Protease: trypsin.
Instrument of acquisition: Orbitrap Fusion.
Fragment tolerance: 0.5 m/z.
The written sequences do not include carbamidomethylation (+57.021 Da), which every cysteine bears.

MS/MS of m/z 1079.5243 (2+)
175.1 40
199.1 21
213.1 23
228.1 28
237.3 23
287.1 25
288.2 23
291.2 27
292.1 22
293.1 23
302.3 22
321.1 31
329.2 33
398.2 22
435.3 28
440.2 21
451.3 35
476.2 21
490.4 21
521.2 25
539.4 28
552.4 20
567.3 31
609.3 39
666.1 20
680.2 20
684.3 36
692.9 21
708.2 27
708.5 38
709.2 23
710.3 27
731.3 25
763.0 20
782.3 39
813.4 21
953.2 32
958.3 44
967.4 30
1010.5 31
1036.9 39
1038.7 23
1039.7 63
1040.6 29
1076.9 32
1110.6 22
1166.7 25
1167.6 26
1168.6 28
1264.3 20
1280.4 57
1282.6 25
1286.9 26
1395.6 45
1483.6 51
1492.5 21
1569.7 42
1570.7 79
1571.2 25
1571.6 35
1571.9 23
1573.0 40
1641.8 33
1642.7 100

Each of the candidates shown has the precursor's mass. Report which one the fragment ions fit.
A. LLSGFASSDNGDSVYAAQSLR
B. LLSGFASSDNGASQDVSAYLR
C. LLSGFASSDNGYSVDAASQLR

It is B, LLSGFASSDNGASQDVSAYLR.

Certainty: confident, 99%
Assignments:
m/z 1280.4: y12
m/z 1395.6: y13
m/z 1569.7: y15
m/z 175.1: y1
m/z 609.3: y5
m/z 708.5: y6
m/z 451.3: y3
m/z 1166.7: y11
m/z 1038.7: y9
m/z 199.1: a2
m/z 490.4: a5